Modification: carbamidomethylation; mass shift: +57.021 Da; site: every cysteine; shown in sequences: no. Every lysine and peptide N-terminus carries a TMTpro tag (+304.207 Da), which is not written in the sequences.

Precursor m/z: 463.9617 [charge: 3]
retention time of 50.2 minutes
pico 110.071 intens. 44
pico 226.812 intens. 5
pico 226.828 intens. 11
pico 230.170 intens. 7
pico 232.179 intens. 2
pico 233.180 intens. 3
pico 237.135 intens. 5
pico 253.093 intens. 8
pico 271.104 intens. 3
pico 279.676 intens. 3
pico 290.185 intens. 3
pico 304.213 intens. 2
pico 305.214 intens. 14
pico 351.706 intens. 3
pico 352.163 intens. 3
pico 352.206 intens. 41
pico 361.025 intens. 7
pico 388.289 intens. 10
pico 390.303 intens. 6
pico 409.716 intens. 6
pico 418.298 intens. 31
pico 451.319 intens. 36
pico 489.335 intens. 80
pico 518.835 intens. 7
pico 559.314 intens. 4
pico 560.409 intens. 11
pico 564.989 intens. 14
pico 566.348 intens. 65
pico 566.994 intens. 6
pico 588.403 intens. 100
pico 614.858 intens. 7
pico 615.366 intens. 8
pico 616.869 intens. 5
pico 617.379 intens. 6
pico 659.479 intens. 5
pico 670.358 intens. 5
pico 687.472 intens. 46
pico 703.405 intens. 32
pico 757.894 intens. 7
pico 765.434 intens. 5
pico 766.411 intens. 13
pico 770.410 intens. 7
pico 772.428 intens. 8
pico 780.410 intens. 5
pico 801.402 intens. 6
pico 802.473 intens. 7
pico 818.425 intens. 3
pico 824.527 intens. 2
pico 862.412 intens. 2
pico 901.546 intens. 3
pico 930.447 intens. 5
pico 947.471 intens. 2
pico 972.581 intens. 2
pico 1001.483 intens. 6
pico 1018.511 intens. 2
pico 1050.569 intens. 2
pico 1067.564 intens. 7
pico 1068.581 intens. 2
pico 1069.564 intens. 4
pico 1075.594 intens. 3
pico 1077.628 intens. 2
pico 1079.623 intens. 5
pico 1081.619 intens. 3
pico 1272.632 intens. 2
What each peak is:
m/z 451.32: y1
m/z 566.35: y2
m/z 703.41: y3
m/z 352.21: y3++
m/z 802.47: y4
m/z 901.55: y5
m/z 972.58: y6
m/z 418.30: b1
m/z 489.34: b2
m/z 588.40: b3
m/z 687.47: b4
m/z 824.53: b5
m/z 390.30: a1
m/z 560.41: a3
m/z 659.48: a4
m/z 237.14: internal VH
m/z 253.09: internal HD
m/z 352.16: internal VHD
m/z 110.07: Imm-H
m/z 305.21: cleaved tag
Proposed peptide: LAVVHDK 0.99
Modifications: only the fixed ones | Formula: C51[13C]14H110N12[15N]4O16 | Precursor mass error: -0.3 ppm | Share of listed intensity explained: 71% | Cleavages seen: 6 of 6 | Neutral mass: 1388.863 Da | Order taken from the database: none

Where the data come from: Peptides were generated by digestion with trypsin. Source instrument: Orbitrap Fusion Lumos.